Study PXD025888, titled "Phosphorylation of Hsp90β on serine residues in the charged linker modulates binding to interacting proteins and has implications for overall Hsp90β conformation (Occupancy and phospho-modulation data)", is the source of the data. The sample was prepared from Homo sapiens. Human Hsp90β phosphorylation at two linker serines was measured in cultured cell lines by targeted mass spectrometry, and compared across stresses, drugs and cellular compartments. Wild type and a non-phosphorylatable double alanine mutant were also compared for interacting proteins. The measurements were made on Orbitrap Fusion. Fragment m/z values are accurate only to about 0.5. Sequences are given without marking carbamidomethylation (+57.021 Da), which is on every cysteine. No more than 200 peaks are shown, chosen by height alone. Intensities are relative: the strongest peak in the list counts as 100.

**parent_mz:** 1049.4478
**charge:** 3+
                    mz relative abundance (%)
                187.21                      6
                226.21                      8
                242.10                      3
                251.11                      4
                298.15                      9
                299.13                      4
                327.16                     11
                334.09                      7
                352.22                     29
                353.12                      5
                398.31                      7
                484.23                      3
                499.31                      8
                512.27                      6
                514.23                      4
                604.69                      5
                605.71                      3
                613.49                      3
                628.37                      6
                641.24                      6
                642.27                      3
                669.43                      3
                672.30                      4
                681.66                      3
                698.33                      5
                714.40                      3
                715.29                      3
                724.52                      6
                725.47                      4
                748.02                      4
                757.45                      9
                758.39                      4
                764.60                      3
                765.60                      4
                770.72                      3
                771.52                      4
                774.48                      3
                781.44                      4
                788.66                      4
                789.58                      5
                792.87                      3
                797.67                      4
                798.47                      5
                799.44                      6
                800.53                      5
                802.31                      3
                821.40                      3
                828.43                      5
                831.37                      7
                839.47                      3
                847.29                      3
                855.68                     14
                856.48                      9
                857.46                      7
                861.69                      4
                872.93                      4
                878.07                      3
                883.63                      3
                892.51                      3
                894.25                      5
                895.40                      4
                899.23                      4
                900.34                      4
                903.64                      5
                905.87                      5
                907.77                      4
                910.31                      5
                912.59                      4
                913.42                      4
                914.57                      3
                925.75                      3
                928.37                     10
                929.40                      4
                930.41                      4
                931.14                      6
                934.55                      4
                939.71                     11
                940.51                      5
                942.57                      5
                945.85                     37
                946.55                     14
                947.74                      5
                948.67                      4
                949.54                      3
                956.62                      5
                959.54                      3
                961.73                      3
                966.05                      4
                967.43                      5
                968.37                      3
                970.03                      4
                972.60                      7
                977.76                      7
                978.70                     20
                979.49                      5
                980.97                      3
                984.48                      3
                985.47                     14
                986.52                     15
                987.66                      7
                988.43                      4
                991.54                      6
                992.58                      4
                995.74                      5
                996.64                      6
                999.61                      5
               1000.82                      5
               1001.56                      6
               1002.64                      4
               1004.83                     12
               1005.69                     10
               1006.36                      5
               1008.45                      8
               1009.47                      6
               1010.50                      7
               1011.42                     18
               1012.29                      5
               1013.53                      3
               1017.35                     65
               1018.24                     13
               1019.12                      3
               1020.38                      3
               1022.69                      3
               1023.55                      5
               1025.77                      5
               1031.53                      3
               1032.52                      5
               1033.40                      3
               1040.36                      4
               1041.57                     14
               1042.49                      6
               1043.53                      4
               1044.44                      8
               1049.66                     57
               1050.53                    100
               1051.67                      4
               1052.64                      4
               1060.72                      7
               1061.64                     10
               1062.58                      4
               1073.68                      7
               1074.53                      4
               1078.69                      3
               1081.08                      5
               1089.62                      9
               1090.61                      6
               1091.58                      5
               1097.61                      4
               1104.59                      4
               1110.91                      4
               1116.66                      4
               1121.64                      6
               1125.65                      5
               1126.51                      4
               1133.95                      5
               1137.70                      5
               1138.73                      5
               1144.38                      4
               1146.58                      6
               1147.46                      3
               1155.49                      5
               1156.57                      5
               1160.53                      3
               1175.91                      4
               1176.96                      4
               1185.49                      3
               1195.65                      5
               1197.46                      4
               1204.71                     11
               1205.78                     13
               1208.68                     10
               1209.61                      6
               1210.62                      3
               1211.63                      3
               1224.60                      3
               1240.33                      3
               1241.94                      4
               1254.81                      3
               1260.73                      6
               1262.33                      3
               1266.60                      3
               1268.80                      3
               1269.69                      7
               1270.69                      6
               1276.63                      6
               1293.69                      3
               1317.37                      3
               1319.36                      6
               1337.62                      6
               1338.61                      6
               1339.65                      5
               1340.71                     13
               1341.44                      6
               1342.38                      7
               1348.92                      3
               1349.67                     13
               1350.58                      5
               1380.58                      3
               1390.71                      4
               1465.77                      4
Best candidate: TLHCEGTEINS[+79.9663]DDEQESK[+8.0142]EVEETATAK[+8.0142]
Reliability: high, 98%
Chemical formula: C110[13C]12H197N30[15N]4O58PS | Monoisotopic mass: 3145.3253 Da | Matched intensity: 18% | Cleavages seen: 20 of 26 | From protein: Condensin complex subunit 3 (NCAPG, Q9BPX3) | Taxon: Homo sapiens | Residues whose order the peaks leave open: T1-H3, S11-D12, D13-E14, E19-V20, A26-K27
Matched peaks:
m/z 226.21: y2
m/z 327.16: y3
m/z 398.31: y4
m/z 499.31: y5
m/z 628.37: y6
m/z 757.45: y7
m/z 985.47: y9
m/z 1121.64: y10
m/z 1208.68: y11
m/z 1337.62: y12
m/z 1465.77: y13
m/z 855.68: y15++
m/z 996.64: y17++
m/z 352.22: b3
m/z 512.27: b4
m/z 641.24: b5
m/z 698.33: b6
m/z 799.44: b7
m/z 928.37: b8
m/z 1041.57: b9
m/z 1155.49: b10
m/z 1204.71: y22-H3PO4++
m/z 1224.60: b11-H3PO4
m/z 1032.52: b18-H3PO4++
m/z 187.21: a2
m/z 353.12: b3 isotope
m/z 642.27: b5 isotope
m/z 758.39: y7 isotope
m/z 929.40: b8 isotope
m/z 1042.49: b9 isotope
m/z 1209.61: y11 isotope
m/z 1338.61: y12 isotope